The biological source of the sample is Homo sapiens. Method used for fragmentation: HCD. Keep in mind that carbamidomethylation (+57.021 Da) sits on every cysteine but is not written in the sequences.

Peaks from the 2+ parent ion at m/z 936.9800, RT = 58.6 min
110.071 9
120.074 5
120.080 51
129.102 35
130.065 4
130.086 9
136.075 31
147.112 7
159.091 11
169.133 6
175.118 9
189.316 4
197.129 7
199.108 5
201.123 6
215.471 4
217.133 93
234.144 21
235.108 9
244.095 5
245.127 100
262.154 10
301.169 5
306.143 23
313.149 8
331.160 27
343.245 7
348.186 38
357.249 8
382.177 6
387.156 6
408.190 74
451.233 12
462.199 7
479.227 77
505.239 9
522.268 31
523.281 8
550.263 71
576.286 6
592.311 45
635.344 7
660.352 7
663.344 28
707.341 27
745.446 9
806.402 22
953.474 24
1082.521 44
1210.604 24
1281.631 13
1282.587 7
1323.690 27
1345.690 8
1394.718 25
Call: PFYAALKEFVDLMNSK [99%]
PTMs: none | Molecular formula: C88H133N19O24S | Calculated mass: 1871.9492 Da | Matched intensity: 85% | From protein: Gamma-butyrobetaine dioxygenase (BBOX1, O75936) | Residues: 309-324 | Taxon: Homo sapiens
Fragment annotation: 245.127 (b2), 217.133 (a2), 479.227 (b4), 408.190 (b3), 550.263 (b5), 120.080 (imm F), 592.311 (y5), 1082.521 (y9), 348.186 (y3), 129.102 (y1-H2O), 136.075 (imm Y), 522.268 (a5), 663.344 (b6), 1323.690 (y11), 331.160 (y3-NH3), 707.341 (y6), 1394.718 (b12), 953.474 (y8), 1210.604 (y10), 306.143 (int YAA), 806.402 (y7), 234.144 (y2), 1281.631 (b11), 451.233 (a4), 235.108 (int YA), 130.086 (y1-NH3), 462.199 (y4-NH3), 147.112 (y1), 382.177 (int FYA)